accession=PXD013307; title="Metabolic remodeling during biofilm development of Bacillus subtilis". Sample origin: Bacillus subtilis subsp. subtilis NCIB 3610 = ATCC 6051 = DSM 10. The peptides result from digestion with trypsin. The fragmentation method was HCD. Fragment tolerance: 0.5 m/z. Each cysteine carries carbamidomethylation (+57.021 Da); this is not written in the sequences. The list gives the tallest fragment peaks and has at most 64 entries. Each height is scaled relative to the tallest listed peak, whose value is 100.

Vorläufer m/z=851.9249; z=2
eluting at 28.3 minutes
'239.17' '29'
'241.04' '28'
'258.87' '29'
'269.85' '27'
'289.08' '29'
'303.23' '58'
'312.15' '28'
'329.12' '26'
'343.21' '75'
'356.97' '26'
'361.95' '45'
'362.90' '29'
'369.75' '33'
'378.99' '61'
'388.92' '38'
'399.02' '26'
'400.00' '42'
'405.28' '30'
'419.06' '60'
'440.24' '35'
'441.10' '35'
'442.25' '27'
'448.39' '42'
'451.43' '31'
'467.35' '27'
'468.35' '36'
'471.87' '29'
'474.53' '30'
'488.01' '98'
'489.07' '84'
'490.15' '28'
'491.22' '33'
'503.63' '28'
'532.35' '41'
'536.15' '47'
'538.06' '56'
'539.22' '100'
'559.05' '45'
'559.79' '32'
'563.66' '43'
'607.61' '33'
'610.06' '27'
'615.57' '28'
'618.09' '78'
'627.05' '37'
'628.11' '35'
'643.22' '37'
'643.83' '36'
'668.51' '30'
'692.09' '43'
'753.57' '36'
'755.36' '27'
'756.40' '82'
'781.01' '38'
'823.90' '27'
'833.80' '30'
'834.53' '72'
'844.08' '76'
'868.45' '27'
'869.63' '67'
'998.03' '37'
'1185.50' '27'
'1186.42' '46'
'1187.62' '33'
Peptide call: [Gln->pyro-Glu]-QSYGSAEEIHTITRK
How sure: 99%
Mods: cyclisation to pyroglutamate on the N-terminus
Chemical formula: C73H115N21O26
Calculated mass: 1701.8322 Da
Precursor error: +1.8 ppm
Bonds covered: 8 of 14
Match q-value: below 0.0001
Protein match: Glycine betaine-binding protein OpuAC (opuAC, P46922)
Position in protein: 112-126
Organism: Bacillus subtilis
Observed mass: 1701.835 Da
Annotation: 303.23 y2, 361.95 b3, 419.06 b4, 488.01 b5-H2O, 559.05 b6-H2O, 563.66 y9++, 618.09 y5, 755.36 y6, 868.45 y7, 1186.42 b11, 1187.62 b11 iso1